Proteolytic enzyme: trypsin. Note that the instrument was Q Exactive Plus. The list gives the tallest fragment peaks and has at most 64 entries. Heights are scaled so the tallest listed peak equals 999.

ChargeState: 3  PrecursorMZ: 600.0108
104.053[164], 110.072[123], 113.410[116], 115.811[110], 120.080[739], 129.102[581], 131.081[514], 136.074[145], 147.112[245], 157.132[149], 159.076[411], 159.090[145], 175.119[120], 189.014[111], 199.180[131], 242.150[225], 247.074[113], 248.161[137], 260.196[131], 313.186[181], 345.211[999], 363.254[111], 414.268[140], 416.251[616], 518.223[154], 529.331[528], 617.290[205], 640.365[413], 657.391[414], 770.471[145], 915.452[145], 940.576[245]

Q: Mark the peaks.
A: y1+ +K 147.112, y2+ +T 248.161, y3+ +P 345.211, y4+ +A 416.251, y5+ +L 529.331, y6+ +Q 657.391, y7+ +L 770.471, y9+ +GL 940.576, b2+ +SA 159.076, b5+ +MDI 518.223, b6+ +V 617.290, b10+ 915.452, y1-H2O+ 129.102, y6-NH3+ 640.365, a2+ 131.081, int LQ 242.150, int MD 247.074, int QLA 313.186, imm M 104.053

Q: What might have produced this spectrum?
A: SAMDIVVAAGLLQLAPTK [confident]

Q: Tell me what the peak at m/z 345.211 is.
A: The ion at m/z 345.211 is y3+, corresponding to the last 3 residues (PTK), charge 1+.

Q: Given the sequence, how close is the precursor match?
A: Compared with the calculated m/z (600.0096), the error amounts to +2.0 ppm.